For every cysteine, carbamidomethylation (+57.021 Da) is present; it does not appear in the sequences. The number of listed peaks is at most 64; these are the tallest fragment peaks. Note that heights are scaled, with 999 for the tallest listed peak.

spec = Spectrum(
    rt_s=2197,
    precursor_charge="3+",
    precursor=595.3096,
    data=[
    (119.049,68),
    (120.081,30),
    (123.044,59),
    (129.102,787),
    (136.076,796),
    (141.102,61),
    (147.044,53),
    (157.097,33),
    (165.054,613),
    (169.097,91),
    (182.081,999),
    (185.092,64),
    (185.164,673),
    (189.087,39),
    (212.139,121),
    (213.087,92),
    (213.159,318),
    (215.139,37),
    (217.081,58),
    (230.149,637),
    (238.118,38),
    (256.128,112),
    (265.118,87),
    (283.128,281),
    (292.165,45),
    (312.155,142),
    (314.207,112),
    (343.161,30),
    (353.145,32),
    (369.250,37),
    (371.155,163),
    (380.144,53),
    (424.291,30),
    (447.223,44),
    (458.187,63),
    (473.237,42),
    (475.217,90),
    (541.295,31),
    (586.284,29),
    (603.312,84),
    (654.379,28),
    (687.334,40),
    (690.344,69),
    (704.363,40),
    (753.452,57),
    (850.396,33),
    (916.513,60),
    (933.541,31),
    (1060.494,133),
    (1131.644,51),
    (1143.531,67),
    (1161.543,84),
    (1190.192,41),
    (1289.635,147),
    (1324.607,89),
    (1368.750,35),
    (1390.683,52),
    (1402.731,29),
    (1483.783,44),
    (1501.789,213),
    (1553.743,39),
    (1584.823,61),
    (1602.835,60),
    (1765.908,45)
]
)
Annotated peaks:
ion	m/z
y1	182.081
imm. Y	136.076
a2	185.164
int. TK	230.149
b2	213.159
y2	283.128
b14	1501.789
int. PASD	371.155
int. PDV	312.155
int. TK-H2O	212.139
b3	314.207
int. SPA	256.128
int. PD	213.087
int. PA	169.097
int. PDVY	475.217
y12-H2O	1324.607
y2-H2O	265.118
int. PDVYK	603.312
int. PDVYKS	690.344
int. SP	185.092
int. PA-CO	141.102
b15-H2O	1584.823
b15	1602.835
b8	916.513
int. DT	217.081
b7	753.452
y3-H2O	380.144
b10	1131.644
int. YK	292.165
b14-H2O	1483.783
int. DT-CO	189.087
y14-H2O	1553.743
int. SPA-H2O	238.118
int. IT	215.139
b13-H2O	1368.750
int. SP-CO	157.097
y8-H2O	850.396
int. SPAS	343.161
b4-H2O	424.291
b6	654.379
Plausible peptides:
1. VITKPDVYKSPASDTY: very high, 99%
Mods: none
Monoisotopic mass: 1782.9040 Da
Precursor mass error: +1.7 ppm
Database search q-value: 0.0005
Species: Mus musculus
Neutral mass: 1782.907 Da
Stretches of unproven order: V1-I2, K4-D6, K9-S10, P11-D14

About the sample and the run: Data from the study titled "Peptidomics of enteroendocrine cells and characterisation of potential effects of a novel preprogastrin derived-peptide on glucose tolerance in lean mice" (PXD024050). The sample comes from Mus musculus. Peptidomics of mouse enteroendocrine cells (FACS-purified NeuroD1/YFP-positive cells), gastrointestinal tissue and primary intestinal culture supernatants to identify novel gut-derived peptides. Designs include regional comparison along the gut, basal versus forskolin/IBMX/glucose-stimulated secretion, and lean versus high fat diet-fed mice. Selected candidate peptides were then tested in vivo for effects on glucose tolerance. No enzymatic digestion preceded the measurement of these peptides. MS used: Q Exactive.